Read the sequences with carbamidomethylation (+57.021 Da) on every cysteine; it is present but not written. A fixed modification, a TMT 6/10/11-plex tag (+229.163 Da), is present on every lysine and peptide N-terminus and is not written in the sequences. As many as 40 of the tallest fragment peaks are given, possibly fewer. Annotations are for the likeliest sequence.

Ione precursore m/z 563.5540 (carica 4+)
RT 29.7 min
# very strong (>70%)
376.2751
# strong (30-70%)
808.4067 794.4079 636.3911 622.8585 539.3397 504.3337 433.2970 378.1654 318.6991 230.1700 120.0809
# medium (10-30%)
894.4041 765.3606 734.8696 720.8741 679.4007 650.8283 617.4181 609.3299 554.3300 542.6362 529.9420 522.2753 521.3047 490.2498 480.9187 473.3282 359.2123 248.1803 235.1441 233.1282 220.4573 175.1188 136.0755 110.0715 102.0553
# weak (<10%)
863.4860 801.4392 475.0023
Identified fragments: 102.0553: imm E | 110.0715: imm H | 120.0809: imm F | 136.0755: imm Y | 230.1700: intact tag | 318.6991: y3²⁺ | 359.2123: b1 | 376.2751: y1 | 490.2498: b10³⁺ | 522.2753: b2 | 539.3397: y2 | 554.3300: y7²⁺ | 622.8585: y8²⁺ | 636.3911: y3 | 650.8283: b8²⁺ | 679.4007: y9²⁺ | 734.8696: b10²⁺ | 765.3606: b4 | 801.4392: y11²⁺ | 808.4067: b11²⁺ | 894.4041: b5
Sequences that fit:
#1 EYQDELHRPAFPYK | 99%
Elemental formula: C99[13C]8H157N23[15N]2O28 | Mass error: +1.3 ppm | Protein: Dissimilatory-type sulfite reductase subunit alpha (dsrA, A0A6P1ZMT0) | Organism: Oceanidesulfovibrio marinus | Measured neutral mass: 2250.187 Da | Peptide ends: one end was not made by the enzyme | Order taken from the database: P9-A10

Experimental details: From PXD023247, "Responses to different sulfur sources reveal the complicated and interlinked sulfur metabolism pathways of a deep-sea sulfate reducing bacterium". This sample is of Oceanidesulfovibrio marinus origin. Experimental condition: run type: fraction series; strain: CS1; material: cells. The protease used was trypsin. The instrument was Q Exactive Plus, and the fragmentation method was HCD.